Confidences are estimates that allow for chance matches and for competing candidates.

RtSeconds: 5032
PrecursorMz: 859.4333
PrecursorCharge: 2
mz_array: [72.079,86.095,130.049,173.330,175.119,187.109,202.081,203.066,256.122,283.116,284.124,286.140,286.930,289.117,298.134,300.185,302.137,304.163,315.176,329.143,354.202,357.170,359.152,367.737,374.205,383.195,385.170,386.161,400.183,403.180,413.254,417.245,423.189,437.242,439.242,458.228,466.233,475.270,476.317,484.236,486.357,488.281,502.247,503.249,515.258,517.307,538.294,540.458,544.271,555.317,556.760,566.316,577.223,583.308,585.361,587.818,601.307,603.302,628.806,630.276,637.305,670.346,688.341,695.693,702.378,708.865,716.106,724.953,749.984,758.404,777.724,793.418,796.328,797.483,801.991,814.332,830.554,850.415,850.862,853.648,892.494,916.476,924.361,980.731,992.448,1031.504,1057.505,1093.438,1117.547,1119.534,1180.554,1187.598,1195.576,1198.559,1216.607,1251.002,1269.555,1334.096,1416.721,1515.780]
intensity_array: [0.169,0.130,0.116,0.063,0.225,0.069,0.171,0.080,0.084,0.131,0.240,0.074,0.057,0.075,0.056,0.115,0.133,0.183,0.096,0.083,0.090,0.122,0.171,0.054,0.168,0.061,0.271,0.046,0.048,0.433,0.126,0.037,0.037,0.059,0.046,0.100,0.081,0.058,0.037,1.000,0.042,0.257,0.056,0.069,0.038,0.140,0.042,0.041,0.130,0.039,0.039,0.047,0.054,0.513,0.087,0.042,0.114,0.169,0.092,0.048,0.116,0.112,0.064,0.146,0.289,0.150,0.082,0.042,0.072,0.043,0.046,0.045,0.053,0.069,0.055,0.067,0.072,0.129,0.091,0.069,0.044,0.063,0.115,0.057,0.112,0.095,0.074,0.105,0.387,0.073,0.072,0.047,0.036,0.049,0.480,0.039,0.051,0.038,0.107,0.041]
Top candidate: DSVTVVSNDVVDALER
How sure: 99%
Mods: none
Calculated mass: 1716.8530 Da
Matched intensity: 54%
Bond coverage: 13 of 15
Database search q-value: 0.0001
Source protein: Stress response protein (usp, I3RBA8)
Position in protein: 44-59
Organism: Haloferax mediterranei
Stretches of unproven order: D1-S2, D9-V10
Peaks accounted for:
175.12	y1 +R
304.16	y2 +E
417.25	y3 +L
488.28	y4 +A
603.30	y5 +D
702.38	y6 +V
916.48	y8 +DV
1117.55	y10 +SN
1216.61	y11 +V
1416.72	y13 +TV
708.87	y13(2+)
1515.78	y14 +V
758.40	y14(2+)
203.07	b2 +DS
302.14	b3 +V
403.18	b4 +T
502.25	b5 +V
688.34	b7 +VS
793.42	y15-NH3(2+)
284.12	b3-H2O
385.17	b4-H2O
484.24	b5-H2O
583.31	b6-H2O
670.35	b7-H2O
850.42	prec-H2O(2+)
202.08	int(SN)
286.14	int(VDA)
329.14	int(NDV)
72.08	V immonium
86.10	L/I immonium

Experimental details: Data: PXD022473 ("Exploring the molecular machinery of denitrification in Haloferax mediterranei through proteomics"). The sample was prepared from Haloferax mediterranei ATCC 33500. Sample conditions: strain: R-4 (ATCC 33500); material: membrane fraction (detergent micelles); genotype: wild type; treatment: anaerobic with 50 mM nitrate (denitrifying); time: 6 days anaerobic incubation; medium: 20% salt water with 0.5% yeast extract; extract: Triton X-100 solubilised membrane proteins; method: reversed-phase peptide LC, positive ESI QTOF, Auto MS/MS. For digestion, trypsin was used. The data were collected using CID fragmentation.